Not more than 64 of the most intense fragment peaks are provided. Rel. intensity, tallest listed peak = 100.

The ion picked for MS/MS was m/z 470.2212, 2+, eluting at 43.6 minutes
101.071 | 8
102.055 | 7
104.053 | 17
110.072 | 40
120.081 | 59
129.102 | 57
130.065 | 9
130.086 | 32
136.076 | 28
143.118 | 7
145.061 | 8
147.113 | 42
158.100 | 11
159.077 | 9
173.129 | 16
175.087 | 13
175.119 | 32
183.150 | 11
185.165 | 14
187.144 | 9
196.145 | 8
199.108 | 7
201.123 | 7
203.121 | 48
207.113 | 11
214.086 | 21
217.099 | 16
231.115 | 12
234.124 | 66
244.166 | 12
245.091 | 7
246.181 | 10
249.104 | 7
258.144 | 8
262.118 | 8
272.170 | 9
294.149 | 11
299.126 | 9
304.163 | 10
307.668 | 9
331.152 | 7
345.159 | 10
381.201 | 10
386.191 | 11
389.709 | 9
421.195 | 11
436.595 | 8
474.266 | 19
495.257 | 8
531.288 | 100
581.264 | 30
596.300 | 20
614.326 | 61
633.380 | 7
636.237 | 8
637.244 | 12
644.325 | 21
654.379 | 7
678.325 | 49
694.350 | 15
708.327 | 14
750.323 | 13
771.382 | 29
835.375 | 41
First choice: NFM(+15.99)GGIER (very high, 99%)
Calculated mass: 938.4280 Da
Share of listed intensity explained: 35%
Backbone bonds with an ion: 5 of 7
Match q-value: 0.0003
Neutral mass: 938.428 Da
Order taken from the database: N1-F2, G5-I6
Marked peaks:
101.071 | 8 unknown
102.055 | 7 Imm-E
104.053 | 17 Imm-M
110.072 | 40 unknown
120.081 | 59 Imm-F
129.102 | 57 unknown
130.065 | 9 unknown
130.086 | 32 unknown
136.076 | 28 unknown
143.118 | 7 unknown
145.061 | 8 unknown
147.113 | 42 unknown
158.100 | 11 unknown
159.077 | 9 unknown
173.129 | 16 unknown
175.087 | 13 unknown
175.119 | 32 y(1)
183.150 | 11 unknown
185.165 | 14 unknown
187.144 | 9 unknown
196.145 | 8 unknown
199.108 | 7 unknown
201.123 | 7 unknown
203.121 | 48 unknown
207.113 | 11 unknown
214.086 | 21 unknown
217.099 | 16 unknown
231.115 | 12 unknown
234.124 | 66 a(2)
244.166 | 12 unknown
245.091 | 7 b(2)-17
246.181 | 10 unknown
249.104 | 7 unknown
258.144 | 8 unknown
262.118 | 8 b(2)
272.170 | 9 unknown
294.149 | 11 unknown
299.126 | 9 unknown
304.163 | 10 y(2)
307.668 | 9 unknown
331.152 | 7 y(6)-17^2+
345.159 | 10 unknown
381.201 | 10 unknown
386.191 | 11 unknown
389.709 | 9 unknown
421.195 | 11 unknown
436.595 | 8 unknown
474.266 | 19 y(4)
495.257 | 8 unknown
531.288 | 100 y(5)
581.264 | 30 unknown
596.300 | 20 unknown
614.326 | 61 y(6)-64
633.380 | 7 unknown
636.237 | 8 unknown
637.244 | 12 unknown
644.325 | 21 unknown
654.379 | 7 unknown
678.325 | 49 y(6)
694.350 | 15 unknown
708.327 | 14 unknown
750.323 | 13 unknown
771.382 | 29 unknown
835.375 | 41 unknown

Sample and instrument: Proteins were proteolysed with trypsin. MS/MS fragmentation: HCD.